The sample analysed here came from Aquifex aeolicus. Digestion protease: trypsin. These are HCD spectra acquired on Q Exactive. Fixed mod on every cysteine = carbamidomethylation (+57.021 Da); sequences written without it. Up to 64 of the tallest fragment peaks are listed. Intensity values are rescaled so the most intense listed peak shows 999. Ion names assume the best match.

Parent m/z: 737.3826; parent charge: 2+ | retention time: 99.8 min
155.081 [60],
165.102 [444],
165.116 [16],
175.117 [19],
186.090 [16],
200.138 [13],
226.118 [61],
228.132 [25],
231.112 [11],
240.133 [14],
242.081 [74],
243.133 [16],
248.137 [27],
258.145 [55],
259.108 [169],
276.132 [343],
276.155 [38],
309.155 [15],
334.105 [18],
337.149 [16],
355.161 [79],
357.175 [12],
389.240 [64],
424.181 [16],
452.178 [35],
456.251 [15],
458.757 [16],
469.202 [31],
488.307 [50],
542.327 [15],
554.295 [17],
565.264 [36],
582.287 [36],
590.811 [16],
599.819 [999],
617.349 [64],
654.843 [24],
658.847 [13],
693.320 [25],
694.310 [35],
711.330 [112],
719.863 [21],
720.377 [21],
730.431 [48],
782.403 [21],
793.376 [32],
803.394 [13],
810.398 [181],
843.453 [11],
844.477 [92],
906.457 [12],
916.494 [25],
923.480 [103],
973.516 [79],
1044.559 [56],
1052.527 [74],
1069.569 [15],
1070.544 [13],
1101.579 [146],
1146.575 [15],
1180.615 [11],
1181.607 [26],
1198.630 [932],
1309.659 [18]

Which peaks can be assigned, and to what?
y2: 276.155
y3: 389.240
y4: 488.307
y5: 617.349
y6: 730.431
y7: 844.477
y8: 973.516
y9: 1044.559
y10: 1101.579
y11^2+: 599.819
b2: 276.132
y2-H2O: 258.145
y11-H2O^2+: 590.811
y12-H2O^2+: 654.843
b2-NH3: 259.108
a2: 248.137
int. PG: 155.081
int. NL-CO: 200.138
int. QP: 226.118
int. NL: 228.132
int. LE: 243.133
int. PGAE: 355.161
int. ENL: 357.175
int. PGAEN: 469.202
int. PGAENL: 582.287

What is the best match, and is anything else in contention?
1. FQPGAENLEVIEK (0.99)

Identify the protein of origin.
CoA-binding domain-containing protein (aq_1869, O67717), residues 105 to 117.

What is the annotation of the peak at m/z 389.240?
The peak at m/z 389.240 is y3: the last 3 residues (IEK), charge 1+.